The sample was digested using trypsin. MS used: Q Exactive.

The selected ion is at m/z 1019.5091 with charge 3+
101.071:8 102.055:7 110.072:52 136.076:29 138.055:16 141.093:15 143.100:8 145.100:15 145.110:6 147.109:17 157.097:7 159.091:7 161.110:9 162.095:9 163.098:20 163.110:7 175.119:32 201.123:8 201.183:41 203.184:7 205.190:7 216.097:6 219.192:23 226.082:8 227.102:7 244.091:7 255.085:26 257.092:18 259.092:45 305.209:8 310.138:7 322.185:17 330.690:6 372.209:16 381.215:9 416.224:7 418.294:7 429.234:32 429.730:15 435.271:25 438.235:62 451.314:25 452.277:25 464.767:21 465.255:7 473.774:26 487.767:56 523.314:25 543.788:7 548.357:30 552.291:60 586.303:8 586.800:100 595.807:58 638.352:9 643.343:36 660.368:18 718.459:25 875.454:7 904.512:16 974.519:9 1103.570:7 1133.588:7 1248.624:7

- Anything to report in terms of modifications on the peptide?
  Yep: an iTRAQ 8-plex tag on the N-terminus.

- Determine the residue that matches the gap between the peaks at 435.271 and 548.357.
  The difference is 113.086, which corresponds to leucine or isoleucine (L/I), residue mass 113.084.

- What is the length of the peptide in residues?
  24 residues long.

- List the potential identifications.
  (itraq8)-FAHTNVESLVNEYDDNGEGIILFR (confident, 99%)

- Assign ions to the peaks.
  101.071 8 unassigned
102.055 7 imm. E
110.072 52 imm. H
136.076 29 imm. Y
138.055 16 unassigned
141.093 15 unassigned
143.100 8 unassigned
145.100 15 unassigned
145.110 6 unassigned
147.109 17 unassigned
157.097 7 unassigned
159.091 7 unassigned
161.110 9 unassigned
162.095 9 unassigned
163.098 20 unassigned
163.110 7 unassigned
175.119 32 y1
201.123 8 internal SL
201.183 41 unassigned
203.184 7 unassigned
205.190 7 unassigned
216.097 6 internal TN
219.192 23 unassigned
226.082 8 internal NE-H2O
227.102 7 unassigned
244.091 7 internal NE
255.085 26 unassigned
257.092 18 unassigned
259.092 45 unassigned
305.209 8 whole tag
310.138 7 unassigned
322.185 17 y2
330.690 6 b3^2+
372.209 16 b4-H2O^2+
381.215 9 b4^2+
416.224 7 unassigned
418.294 7 unassigned
429.234 32 b5-H2O^2+
429.730 15 b5-NH3^2+
435.271 25 y3
438.235 62 b5^2+
451.314 25 unassigned
452.277 25 b1
464.767 21 unassigned
465.255 7 unassigned
473.774 26 unassigned
487.767 56 b6^2+
523.314 25 b2
543.788 7 unassigned
548.357 30 y4
552.291 60 b7^2+
586.303 8 unassigned
586.800 100 b8-H2O^2+
595.807 58 b8^2+
638.352 9 unassigned
643.343 36 b9-H2O^2+
660.368 18 b3
718.459 25 y6
875.454 7 b5
904.512 16 y8
974.519 9 b6
1103.570 7 b7
1133.588 7 y10
1248.624 7 y11

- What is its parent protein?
  Protein disulfide-isomerase A3 (PDIA3, P30101), residues 184 to 207.

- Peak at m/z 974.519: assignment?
  m/z 974.519 is labelled b6, which refers to the first 6 residues (FAHTNV), charge 1+.

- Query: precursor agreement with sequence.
  A theoretical m/z of 1019.5137 puts the error at -4.5 ppm.